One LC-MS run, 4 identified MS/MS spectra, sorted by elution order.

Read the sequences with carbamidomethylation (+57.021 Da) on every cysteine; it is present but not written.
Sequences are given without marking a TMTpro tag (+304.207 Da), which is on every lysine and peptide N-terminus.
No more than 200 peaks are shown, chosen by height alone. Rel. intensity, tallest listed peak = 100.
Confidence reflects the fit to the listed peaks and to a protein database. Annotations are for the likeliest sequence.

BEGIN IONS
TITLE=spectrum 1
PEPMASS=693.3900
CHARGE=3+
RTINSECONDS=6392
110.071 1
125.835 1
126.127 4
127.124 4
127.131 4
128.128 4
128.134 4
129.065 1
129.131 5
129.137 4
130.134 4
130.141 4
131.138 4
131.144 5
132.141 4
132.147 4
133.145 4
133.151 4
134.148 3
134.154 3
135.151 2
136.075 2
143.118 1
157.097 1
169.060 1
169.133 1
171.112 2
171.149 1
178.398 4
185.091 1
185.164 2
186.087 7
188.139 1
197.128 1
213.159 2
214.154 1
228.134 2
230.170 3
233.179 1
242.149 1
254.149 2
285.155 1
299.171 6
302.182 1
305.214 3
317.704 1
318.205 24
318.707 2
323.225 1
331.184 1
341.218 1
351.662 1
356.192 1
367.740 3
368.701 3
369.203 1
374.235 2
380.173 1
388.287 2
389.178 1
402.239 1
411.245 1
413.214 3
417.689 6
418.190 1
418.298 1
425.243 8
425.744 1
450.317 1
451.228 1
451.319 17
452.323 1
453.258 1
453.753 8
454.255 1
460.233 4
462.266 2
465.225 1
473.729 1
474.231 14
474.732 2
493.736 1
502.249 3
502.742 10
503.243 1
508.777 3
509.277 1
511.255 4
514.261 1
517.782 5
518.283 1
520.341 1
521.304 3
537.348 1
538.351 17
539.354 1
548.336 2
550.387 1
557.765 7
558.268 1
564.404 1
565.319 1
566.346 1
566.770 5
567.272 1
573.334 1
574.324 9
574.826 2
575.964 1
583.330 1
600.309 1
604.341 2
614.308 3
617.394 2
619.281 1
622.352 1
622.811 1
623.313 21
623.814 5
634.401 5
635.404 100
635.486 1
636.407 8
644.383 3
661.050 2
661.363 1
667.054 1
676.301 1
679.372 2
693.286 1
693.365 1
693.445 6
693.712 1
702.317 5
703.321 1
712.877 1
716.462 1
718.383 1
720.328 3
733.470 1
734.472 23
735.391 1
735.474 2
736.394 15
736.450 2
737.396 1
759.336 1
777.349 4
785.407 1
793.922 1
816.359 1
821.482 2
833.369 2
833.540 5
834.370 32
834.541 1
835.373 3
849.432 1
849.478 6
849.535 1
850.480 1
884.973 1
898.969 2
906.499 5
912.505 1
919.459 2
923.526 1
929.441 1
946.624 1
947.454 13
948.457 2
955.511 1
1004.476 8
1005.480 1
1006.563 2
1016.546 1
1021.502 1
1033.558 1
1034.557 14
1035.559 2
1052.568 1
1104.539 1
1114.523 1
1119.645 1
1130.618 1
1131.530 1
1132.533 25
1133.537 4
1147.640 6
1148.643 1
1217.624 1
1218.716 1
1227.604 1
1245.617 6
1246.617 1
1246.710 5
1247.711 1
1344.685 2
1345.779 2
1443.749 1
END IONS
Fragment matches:
- 451.319: y(1) +K
- 538.351: y(2) +S
- 635.404: y(3) +P
- 318.205: y(3)++
- 734.472: y(4) +V
- 367.740: y(4)++
- 833.540: y(5) +V
- 946.624: y(6) +L
- 619.281: b(2) +S(+79.97)F
- 720.328: b(3) +T
- 777.349: b(4) +G
- 834.370: b(5) +G
- 947.454: b(6) +L
- 1004.476: b(7) +G
- 1132.533: b(8) +Q
- 1245.617: b(9) +L
- 1344.685: b(10) +V
- 1443.749: b(11) +V
- 520.341: y(2)-H2O
- 617.394: y(3)-H2O
- 716.462: y(4)-H2O
- 521.304: b(2)-H3PO4
- 622.352: b(3)-H3PO4
- 702.317: b(3)-H2O
- 679.372: b(4)-H3PO4
- 759.336: b(4)-H2O
- 736.394: b(5)-H3PO4
- 816.359: b(5)-H2O
- 849.478: b(6)-H3PO4
- 929.441: b(6)-H2O
- 906.499: b(7)-H3PO4
- 1034.557: b(8)-H3PO4
- 1114.523: b(8)-H2O
- 1147.640: b(9)-H3PO4
- 1227.604: b(9)-H2O
- 1246.710: b(10)-H3PO4
- 1345.779: b(11)-H3PO4
- 919.459: a(6)
- 1104.539: a(8)
- 1217.624: a(9)
- 143.118: GL-CO internal
- 157.097: PS-CO internal
- 169.133: VP-CO internal
- 171.112: GL internal
- 185.091: PS internal
- 185.164: LV-CO internal
- 186.087: GQ internal
- 197.128: VP internal
- 213.159: LV internal
- 214.154: QL-CO internal
- 228.134: GGL internal
- 242.149: QL internal
- 285.155: GGLG internal
- 299.171: LGQ internal
- 341.218: QLV internal
- 356.192: GLGQ internal
- 305.214: whole tag
- 126.127: reporter ion
- 127.124: reporter ion
- 127.131: reporter ion
- 128.128: reporter ion
- 128.134: reporter ion
- 129.131: reporter ion
- 129.137: reporter ion
- 130.134: reporter ion
- 130.141: reporter ion
- 131.138: reporter ion
- 131.144: reporter ion
- 132.141: reporter ion
- 132.147: reporter ion
- 133.145: reporter ion
- 133.151: reporter ion
- 134.148: reporter ion
- 134.154: reporter ion
- 135.151: reporter ion
- 318.707: y(3)++ isotope
- 452.323: y(1) isotope
- 539.354: y(2) isotope
- 636.407: y(3) isotope
- 703.321: b(3)-H2O isotope
- 735.474: y(4) isotope
- 737.396: b(5)-H3PO4 isotope
- 834.541: y(5) isotope
- 835.373: b(5) isotope
- 850.480: b(6)-H3PO4 isotope
- 948.457: b(6) isotope
- 1005.480: b(7) isotope
- 1035.559: b(8)-H3PO4 isotope
- 1133.537: b(8) isotope
- 1148.643: b(9)-H3PO4 isotope
- 1246.617: b(9) isotope
- 1247.711: b(10)-H3PO4 isotope
Leading candidate: S(+79.97)FTGGLGQLVVPSK
Match confidence: secure, 99%
Other possibilities: -
Precursor mass error: +0.6 ppm
Precursor neutral mass: 2077.148 Da

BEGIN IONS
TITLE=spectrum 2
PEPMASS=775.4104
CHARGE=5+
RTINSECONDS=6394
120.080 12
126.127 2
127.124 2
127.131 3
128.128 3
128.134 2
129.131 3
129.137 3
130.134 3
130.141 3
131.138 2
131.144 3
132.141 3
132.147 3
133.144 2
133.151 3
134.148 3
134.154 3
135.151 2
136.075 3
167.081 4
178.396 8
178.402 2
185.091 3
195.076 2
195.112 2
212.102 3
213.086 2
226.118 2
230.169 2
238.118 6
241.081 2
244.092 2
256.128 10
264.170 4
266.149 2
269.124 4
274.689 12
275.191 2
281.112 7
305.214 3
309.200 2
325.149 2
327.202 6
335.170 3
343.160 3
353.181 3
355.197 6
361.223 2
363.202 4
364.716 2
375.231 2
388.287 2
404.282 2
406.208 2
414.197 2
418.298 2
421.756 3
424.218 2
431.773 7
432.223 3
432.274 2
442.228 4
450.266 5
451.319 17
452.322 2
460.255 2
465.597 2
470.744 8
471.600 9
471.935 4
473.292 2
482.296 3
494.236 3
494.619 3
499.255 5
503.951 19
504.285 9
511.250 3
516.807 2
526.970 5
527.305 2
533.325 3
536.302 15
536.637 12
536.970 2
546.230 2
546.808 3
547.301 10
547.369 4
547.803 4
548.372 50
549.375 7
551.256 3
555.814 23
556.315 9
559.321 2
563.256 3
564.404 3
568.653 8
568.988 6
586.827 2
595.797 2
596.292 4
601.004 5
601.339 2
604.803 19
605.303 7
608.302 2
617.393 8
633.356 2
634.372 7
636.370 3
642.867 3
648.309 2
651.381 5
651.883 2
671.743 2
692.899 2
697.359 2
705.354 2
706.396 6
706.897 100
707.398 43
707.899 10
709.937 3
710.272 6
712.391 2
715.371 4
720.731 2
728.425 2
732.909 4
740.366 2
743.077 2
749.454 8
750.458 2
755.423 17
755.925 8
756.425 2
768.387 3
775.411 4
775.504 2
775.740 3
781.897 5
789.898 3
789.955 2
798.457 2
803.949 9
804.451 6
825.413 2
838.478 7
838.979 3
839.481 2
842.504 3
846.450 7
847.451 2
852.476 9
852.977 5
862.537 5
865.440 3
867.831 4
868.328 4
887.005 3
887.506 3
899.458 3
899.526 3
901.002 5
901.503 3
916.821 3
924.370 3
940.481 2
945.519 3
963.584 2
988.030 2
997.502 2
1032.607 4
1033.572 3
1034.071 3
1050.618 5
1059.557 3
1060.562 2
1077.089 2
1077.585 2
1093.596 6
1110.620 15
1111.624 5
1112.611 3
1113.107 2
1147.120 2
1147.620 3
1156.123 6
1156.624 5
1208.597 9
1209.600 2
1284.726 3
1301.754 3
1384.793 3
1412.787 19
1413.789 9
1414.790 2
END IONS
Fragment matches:
- 451.319: y(1) +K
- 548.372: y(2) +P
- 274.689: y(2)++
- 715.371: y(3) +S(+79.97)
- 940.481: y(5) +PQ
- 470.744: y(5)++
- 997.502: y(6) +G
- 499.255: y(6)++
- 1208.597: y(8) +PN
- 604.803: y(8)++
- 781.897: y(12)++
- 825.413: y(13)++ +S
- 418.298: b(1) +L
- 636.370: b(3) +MS
- 749.454: b(4) +L
- 862.537: b(5) +L
- 963.584: b(6) +T
- 1050.618: b(7) +S
- 1284.726: b(9) +PH
- 642.867: b(9)++
- 1412.787: b(10) +Q
- 706.897: b(10)++
- 755.423: b(11)++ +P
- 803.949: b(12)++ +P
- 852.476: b(13)++ +P
- 901.002: b(14)++ +P
- 1033.572: b(17)++ +PPA
- 1077.089: b(18)++ +S
- 1112.611: b(19)++ +A
- 1156.123: b(20)++ +S
- 617.393: y(3)-H3PO4
- 697.359: y(3)-H2O
- 309.200: y(3)-H3PO4++
- 842.504: y(5)-H3PO4
- 421.756: y(5)-H3PO4++
- 899.526: y(6)-H3PO4
- 450.266: y(6)-H3PO4++
- 1110.620: y(8)-H3PO4
- 555.814: y(8)-H3PO4++
- 595.797: y(8)-H2O++
- 596.292: y(8)-NH3++
- 732.909: y(12)-H3PO4++
- 988.030: y(18)-H3PO4++
- 1032.607: b(7)-H2O
- 1147.120: b(20)-H2O++
- 1384.793: a(10)
- 775.411: precursor^5
- 167.081: SP-H2O internal
- 185.091: SP internal
- 195.112: PP internal
- 212.102: PN internal
- 226.118: QP internal
- 238.118: PAS-H2O internal
- 256.128: PAS internal
- 266.149: PPA internal
- 269.124: PNG internal
- 343.160: SASP internal
- 353.181: PPAS internal
- 355.197: PSAV internal
- 363.202: PPPA internal
- 414.197: PASAS internal
- 424.218: PPASA internal
- 460.255: PPPPA internal
- 494.236: PNGPQ internal
- 511.250: PPASAS internal
- 305.214: whole tag
- 126.127: reporter ion
- 127.124: reporter ion
- 127.131: reporter ion
- 128.128: reporter ion
- 128.134: reporter ion
- 129.131: reporter ion
- 129.137: reporter ion
- 130.134: reporter ion
- 130.141: reporter ion
- 131.138: reporter ion
- 131.144: reporter ion
- 132.141: reporter ion
- 132.147: reporter ion
- 133.144: reporter ion
- 133.151: reporter ion
- 134.148: reporter ion
- 134.154: reporter ion
- 135.151: reporter ion
- 275.191: y(2)++ isotope
- 452.322: y(1) isotope
- 549.375: y(2) isotope
- 556.315: y(8)-H3PO4++ isotope
- 605.303: y(8)++ isotope
- 707.398: b(10)++ isotope
- 707.899: b(10)++ 2nd isotope
- 750.458: b(4) isotope
- 755.925: b(11)++ isotope
- 756.425: b(11)++ 2nd isotope
- 804.451: b(12)++ isotope
- 852.977: b(13)++ isotope
- 901.503: b(14)++ isotope
- 1034.071: b(17)++ isotope
- 1077.585: b(18)++ isotope
- 1111.624: y(8)-H3PO4 isotope
- 1113.107: b(19)++ isotope
- 1147.620: b(20)-H2O++ isotope
- 1156.624: b(20)++ isotope
- 1209.600: y(8) isotope
- 1413.789: b(10) isotope
- 1414.790: b(10) 2nd isotope
Leading candidate: LMSLLTSPHQPPPPPPASASPSAVPNGPQS(+79.97)PK
Match confidence: secure, 99%
Other possibilities: -
Precursor mass error: -0.9 ppm
Precursor neutral mass: 3872.016 Da

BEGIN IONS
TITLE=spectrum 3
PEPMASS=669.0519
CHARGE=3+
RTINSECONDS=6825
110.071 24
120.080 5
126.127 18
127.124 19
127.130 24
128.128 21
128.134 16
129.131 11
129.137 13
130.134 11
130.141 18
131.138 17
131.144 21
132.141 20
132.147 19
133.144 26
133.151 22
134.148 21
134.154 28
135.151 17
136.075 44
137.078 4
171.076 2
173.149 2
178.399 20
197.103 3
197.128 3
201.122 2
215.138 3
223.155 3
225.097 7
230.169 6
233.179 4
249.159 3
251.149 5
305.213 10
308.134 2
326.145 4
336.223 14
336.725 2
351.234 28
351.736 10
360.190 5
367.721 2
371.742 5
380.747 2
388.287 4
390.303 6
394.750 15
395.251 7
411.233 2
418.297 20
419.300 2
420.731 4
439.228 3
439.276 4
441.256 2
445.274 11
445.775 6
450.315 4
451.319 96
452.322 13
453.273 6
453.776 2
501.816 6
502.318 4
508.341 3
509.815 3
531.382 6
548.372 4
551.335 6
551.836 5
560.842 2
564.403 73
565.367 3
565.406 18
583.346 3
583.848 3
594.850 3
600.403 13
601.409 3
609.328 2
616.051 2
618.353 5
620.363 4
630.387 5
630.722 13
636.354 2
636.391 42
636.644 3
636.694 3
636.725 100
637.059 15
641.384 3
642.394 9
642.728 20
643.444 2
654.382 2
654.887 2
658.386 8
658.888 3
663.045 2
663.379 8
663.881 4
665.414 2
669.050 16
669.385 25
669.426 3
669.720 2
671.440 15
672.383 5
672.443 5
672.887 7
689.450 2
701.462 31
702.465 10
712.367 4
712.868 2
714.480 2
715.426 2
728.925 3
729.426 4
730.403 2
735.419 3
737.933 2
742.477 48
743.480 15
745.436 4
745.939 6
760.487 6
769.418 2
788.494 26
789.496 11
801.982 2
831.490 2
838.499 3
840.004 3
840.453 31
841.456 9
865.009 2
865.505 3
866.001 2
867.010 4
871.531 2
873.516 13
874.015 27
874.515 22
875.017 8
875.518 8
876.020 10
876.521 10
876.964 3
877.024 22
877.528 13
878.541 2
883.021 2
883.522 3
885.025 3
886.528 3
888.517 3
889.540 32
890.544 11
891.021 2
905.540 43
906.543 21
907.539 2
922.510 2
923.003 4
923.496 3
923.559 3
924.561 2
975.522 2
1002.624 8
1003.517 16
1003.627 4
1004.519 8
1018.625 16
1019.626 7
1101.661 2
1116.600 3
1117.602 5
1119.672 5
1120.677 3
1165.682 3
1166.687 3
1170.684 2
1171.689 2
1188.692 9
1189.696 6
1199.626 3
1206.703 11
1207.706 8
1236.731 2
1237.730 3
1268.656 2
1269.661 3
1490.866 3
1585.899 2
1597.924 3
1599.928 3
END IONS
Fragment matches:
- 451.319: y(1) +K
- 564.403: y(2) +L
- 701.462: y(3) +H
- 351.234: y(3)++
- 788.494: y(4) +S
- 394.750: y(4)++
- 889.540: y(5) +T
- 445.274: y(5)++
- 1002.624: y(6) +I
- 501.816: y(6)++
- 1165.682: y(7) +Y
- 583.346: y(7)++
- 1236.731: y(8) +A
- 654.382: y(9)++ +A
- 418.297: b(1) +L
- 531.382: b(2) +L
- 769.418: b(4) +S(+79.97)A
- 840.453: b(5) +A
- 1003.517: b(6) +Y
- 1116.600: b(7) +I
- 871.531: y(5)-H2O
- 745.436: y(11)-H3PO4++
- 600.403: b(3)-H3PO4
- 671.440: b(4)-H3PO4
- 742.477: b(5)-H3PO4
- 905.540: b(6)-H3PO4
- 1018.625: b(7)-H3PO4
- 1119.672: b(8)-H3PO4
- 1199.626: b(8)-H2O
- 1206.703: b(9)-H3PO4
- 672.383: b(10)-H3PO4++
- 712.367: b(10)-H2O++
- 728.925: b(11)-H3PO4++
- 390.303: a(1)
- 975.522: a(6)
- 636.391: precursor-H3PO4+++
- 663.045: precursor-H2O+++
- 663.379: precursor-NH3+++
- 669.050: precursor+++
- 197.103: SH-CO internal
- 197.128: IT-H2O internal
- 215.138: IT internal
- 223.155: HL-CO internal
- 225.097: SH internal
- 251.149: HL internal
- 308.134: TSH-H2O internal
- 326.145: TSH internal
- 439.228: ITSH internal
- 110.071: imm. H
- 136.075: imm. Y
- 305.213: whole tag
- 126.127: reporter ion
- 127.124: reporter ion
- 127.130: reporter ion
- 128.128: reporter ion
- 128.134: reporter ion
- 129.131: reporter ion
- 129.137: reporter ion
- 130.134: reporter ion
- 130.141: reporter ion
- 131.138: reporter ion
- 131.144: reporter ion
- 132.141: reporter ion
- 132.147: reporter ion
- 133.144: reporter ion
- 133.151: reporter ion
- 134.148: reporter ion
- 134.154: reporter ion
- 135.151: reporter ion
- 137.078: imm. Y isotope
- 351.736: y(3)++ isotope
- 395.251: y(4)++ isotope
- 419.300: b(1) isotope
- 445.775: y(5)++ isotope
- 452.322: y(1) isotope
- 502.318: y(6)++ isotope
- 565.406: y(2) isotope
- 583.848: y(7)++ isotope
- 601.409: b(3)-H3PO4 isotope
- 654.887: y(9)++ isotope
- 669.385: precursor+++ isotope
- 669.720: precursor+++ 2nd isotope
- 672.443: b(4)-H3PO4 isotope
- 672.887: b(10)-H3PO4++ isotope
- 702.465: y(3) isotope
- 712.868: b(10)-H2O++ isotope
- 729.426: b(11)-H3PO4++ isotope
- 743.480: b(5)-H3PO4 isotope
- 745.939: y(11)-H3PO4++ isotope
- 789.496: y(4) isotope
- 841.456: b(5) isotope
- 890.544: y(5) isotope
- 906.543: b(6)-H3PO4 isotope
- 907.539: b(6)-H3PO4 2nd isotope
- 1003.627: y(6) isotope
- 1004.519: b(6) isotope
- 1019.626: b(7)-H3PO4 isotope
- 1120.677: b(8)-H3PO4 isotope
- 1166.687: y(7) isotope
- 1207.706: b(9)-H3PO4 isotope
- 1237.730: y(8) isotope
Leading candidate: LLS(+79.97)AAYITSHLK
Match confidence: secure, 99%
Other possibilities: -
Precursor mass error: +1.6 ppm
Precursor neutral mass: 2004.134 Da

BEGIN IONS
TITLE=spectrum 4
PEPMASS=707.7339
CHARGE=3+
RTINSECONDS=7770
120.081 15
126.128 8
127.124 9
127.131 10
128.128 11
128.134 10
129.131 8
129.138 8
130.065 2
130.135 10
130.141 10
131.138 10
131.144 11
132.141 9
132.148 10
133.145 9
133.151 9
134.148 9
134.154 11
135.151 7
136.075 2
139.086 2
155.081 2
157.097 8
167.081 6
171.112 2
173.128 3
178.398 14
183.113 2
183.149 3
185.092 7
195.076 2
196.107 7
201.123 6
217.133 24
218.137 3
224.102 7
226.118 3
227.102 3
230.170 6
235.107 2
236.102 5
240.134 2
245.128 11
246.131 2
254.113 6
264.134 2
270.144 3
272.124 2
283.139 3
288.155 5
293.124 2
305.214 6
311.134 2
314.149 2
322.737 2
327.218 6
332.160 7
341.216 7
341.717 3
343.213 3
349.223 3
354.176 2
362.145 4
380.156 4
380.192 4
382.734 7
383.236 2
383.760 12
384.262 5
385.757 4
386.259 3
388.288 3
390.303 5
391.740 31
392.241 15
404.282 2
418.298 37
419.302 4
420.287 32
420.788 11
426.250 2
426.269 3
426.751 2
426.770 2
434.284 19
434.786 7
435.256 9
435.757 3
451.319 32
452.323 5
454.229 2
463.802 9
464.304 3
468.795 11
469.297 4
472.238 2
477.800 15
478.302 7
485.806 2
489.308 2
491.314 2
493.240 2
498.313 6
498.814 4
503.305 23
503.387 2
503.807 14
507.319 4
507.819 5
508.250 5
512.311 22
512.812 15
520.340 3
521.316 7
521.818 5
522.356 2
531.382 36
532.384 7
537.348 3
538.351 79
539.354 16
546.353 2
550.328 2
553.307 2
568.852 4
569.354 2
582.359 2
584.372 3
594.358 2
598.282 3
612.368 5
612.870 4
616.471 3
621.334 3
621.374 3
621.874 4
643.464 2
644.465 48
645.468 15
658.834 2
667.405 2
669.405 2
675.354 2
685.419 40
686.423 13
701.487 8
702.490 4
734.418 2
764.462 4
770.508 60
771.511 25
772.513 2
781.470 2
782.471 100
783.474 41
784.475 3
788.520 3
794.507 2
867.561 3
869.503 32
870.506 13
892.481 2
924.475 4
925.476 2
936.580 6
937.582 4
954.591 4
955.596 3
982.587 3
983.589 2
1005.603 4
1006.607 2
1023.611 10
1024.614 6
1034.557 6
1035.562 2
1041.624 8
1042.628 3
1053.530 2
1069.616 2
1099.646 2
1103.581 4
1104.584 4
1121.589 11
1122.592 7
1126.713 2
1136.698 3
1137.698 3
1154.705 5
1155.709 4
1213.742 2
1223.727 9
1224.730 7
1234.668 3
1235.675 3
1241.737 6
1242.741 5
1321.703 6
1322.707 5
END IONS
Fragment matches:
- 451.319: y(1) +K
- 538.351: y(2) +S
- 685.419: y(3) +F
- 343.213: y(3)++
- 782.471: y(4) +P
- 391.740: y(4)++
- 869.503: y(5) +S
- 435.256: y(5)++
- 982.587: y(6) +L
- 1069.616: y(7) +S
- 418.298: b(1) +L
- 531.382: b(2) +L
- 644.465: b(3) +L
- 701.487: b(4) +G
- 520.340: y(2)-H2O
- 667.405: y(3)-H2O
- 764.462: y(4)-H2O
- 382.734: y(4)-H2O++
- 426.250: y(5)-H2O++
- 770.508: b(5)-H3PO4
- 867.561: b(6)-H3PO4
- 954.591: b(7)-H3PO4
- 1034.557: b(7)-H2O
- 1041.624: b(8)-H3PO4
- 1121.589: b(8)-H2O
- 1154.705: b(9)-H3PO4
- 1234.668: b(9)-H2O
- 1241.737: b(10)-H3PO4
- 1321.703: b(10)-H2O
- 390.303: a(1)
- 503.387: a(2)
- 616.471: a(3)
- 157.097: PS-CO internal
- 167.081: PS-H2O internal
- 171.112: LG internal
- 173.128: SL-CO internal
- 183.113: SL-H2O internal
- 185.092: PS internal
- 201.123: SL internal
- 217.133: PF-CO internal
- 235.107: FS internal
- 245.128: PF internal
- 254.113: PSS-H2O internal
- 270.144: SSL-H2O internal
- 272.124: PSS internal
- 288.155: SSL internal
- 314.149: SPF-H2O internal
- 332.160: SPF internal
- 472.238: PSSLS internal
- 120.081: imm. F
- 305.214: whole tag
- 126.128: reporter ion
- 127.124: reporter ion
- 127.131: reporter ion
- 128.128: reporter ion
- 128.134: reporter ion
- 129.131: reporter ion
- 129.138: reporter ion
- 130.135: reporter ion
- 130.141: reporter ion
- 131.138: reporter ion
- 131.144: reporter ion
- 132.141: reporter ion
- 132.148: reporter ion
- 133.145: reporter ion
- 133.151: reporter ion
- 134.148: reporter ion
- 134.154: reporter ion
- 135.151: reporter ion
- 218.137: PF-CO internal isotope
- 246.131: PF internal isotope
- 383.236: y(4)-H2O++ isotope
- 392.241: y(4)++ isotope
- 419.302: b(1) isotope
- 426.751: y(5)-H2O++ isotope
- 435.757: y(5)++ isotope
- 452.323: y(1) isotope
- 532.384: b(2) isotope
- 539.354: y(2) isotope
- 645.468: b(3) isotope
- 686.423: y(3) isotope
- 702.490: b(4) isotope
- 771.511: b(5)-H3PO4 isotope
- 772.513: b(5)-H3PO4 2nd isotope
- 783.474: y(4) isotope
- 784.475: y(4) 2nd isotope
- 870.506: y(5) isotope
- 955.596: b(7)-H3PO4 isotope
- 983.589: y(6) isotope
- 1035.562: b(7)-H2O isotope
- 1042.628: b(8)-H3PO4 isotope
- 1122.592: b(8)-H2O isotope
- 1155.709: b(9)-H3PO4 isotope
- 1235.675: b(9)-H2O isotope
- 1242.741: b(10)-H3PO4 isotope
- 1322.707: b(10)-H2O isotope
Leading candidate: LLLGS(+79.97)PSSLSPFSK
Match confidence: secure, 99%
Other possibilities: -
Precursor mass error: +0.9 ppm
Precursor neutral mass: 2120.180 Da

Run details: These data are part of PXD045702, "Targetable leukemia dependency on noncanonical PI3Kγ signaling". The analysed material came from Homo sapiens. Experimental condition: extract: phosphopeptide enrichment (Fe-NTA). The proteins underwent trypsin digestion. Fragmentation was carried out by HCD, with Orbitrap Fusion Lumos as the instrument.